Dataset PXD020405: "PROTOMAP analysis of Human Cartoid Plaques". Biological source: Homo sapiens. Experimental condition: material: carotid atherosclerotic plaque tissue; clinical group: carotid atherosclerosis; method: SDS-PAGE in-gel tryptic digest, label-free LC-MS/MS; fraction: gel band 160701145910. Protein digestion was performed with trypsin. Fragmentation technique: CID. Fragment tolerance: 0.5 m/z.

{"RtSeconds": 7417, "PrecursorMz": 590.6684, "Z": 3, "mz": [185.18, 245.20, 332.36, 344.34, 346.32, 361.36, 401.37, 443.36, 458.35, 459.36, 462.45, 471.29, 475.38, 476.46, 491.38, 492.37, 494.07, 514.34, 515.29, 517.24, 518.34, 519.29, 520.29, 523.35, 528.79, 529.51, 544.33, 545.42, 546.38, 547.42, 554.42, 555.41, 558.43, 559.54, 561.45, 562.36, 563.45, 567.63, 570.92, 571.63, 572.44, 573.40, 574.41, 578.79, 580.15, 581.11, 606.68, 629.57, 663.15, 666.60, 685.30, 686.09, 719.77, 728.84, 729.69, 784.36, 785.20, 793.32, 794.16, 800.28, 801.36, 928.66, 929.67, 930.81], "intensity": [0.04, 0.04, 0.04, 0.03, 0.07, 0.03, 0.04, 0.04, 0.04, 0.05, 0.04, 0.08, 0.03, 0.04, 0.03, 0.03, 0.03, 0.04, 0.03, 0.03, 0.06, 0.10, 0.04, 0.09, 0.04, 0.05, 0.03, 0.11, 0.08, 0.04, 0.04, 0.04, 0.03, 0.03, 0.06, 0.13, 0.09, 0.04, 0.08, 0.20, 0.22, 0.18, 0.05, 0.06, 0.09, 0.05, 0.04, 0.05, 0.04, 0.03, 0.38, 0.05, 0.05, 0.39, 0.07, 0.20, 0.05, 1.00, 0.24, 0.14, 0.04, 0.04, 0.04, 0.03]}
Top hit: ALESPERPFLAILGGAK picked at isotope +1 (50%) or ALESPER[+0.9840]PFLAILGGAK (20%)
What each peak is (first sequence):
y15++ 793.32
y14++ 728.84
y13++ 685.30
y15-H2O++ or y15-NH3++ 784.36
y11++ 571.63
b10++ 570.92
b9++ 514.34
b2 185.18
y6 558.43